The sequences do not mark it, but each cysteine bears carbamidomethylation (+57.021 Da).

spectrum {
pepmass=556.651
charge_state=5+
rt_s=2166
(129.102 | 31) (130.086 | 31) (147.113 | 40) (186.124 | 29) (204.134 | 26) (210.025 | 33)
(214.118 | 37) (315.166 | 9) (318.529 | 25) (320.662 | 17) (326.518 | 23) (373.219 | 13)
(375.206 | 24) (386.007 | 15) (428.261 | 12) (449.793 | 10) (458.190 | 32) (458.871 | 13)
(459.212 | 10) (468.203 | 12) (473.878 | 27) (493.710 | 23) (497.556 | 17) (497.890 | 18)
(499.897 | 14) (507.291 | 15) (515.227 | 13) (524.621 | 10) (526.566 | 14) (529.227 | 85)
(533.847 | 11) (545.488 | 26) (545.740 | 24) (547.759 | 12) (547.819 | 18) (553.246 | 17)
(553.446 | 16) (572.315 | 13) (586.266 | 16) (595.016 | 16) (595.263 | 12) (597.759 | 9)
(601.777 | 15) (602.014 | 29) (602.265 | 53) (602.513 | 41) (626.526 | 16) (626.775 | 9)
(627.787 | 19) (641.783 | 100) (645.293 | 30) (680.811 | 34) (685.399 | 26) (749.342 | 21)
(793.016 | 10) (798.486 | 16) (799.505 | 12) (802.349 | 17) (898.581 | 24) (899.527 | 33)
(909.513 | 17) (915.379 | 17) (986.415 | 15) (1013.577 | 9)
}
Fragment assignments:
- y1, 147.113
- y3, 375.206
- y9^2+, 553.246
- y10^2+, 601.777
- y11^2+, 645.293
- y12^2+, 680.811
- y13^2+, 749.342
- y13^3+, 499.897
- b5^2+, 320.662
- b7, 915.379
- b7^2+, 458.190
- b8, 986.415
- b8^2+, 493.710
- b9^2+, 529.227
- b11^2+, 641.783
- b12^3+, 473.878
- b13^3+, 497.556
- b14^3+, 526.566
- b21^3+, 802.349
- y1-18, 129.102
- y1-17, 130.086
- b13^3+ iso1, 497.890
Best hit: DRRPDCDAAPQHASPMRGCPEPMK - 90%
Mods: only the fixed ones; Molecular formula: C111H179N39O37S4; Calculated monoisotopic mass: 2778.2207 Da; Intensity explained: 45%; Bonds covered: 11 of 23; Protein's organism: Trichoplusia ni; Neutral mass: 2778.219 Da

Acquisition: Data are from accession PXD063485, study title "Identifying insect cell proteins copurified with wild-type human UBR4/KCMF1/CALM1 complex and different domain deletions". organism=Trichoplusia ni. The digestion used trypsin. The fragmentation method was HCD, and the measurements were made on Orbitrap Exploris 480.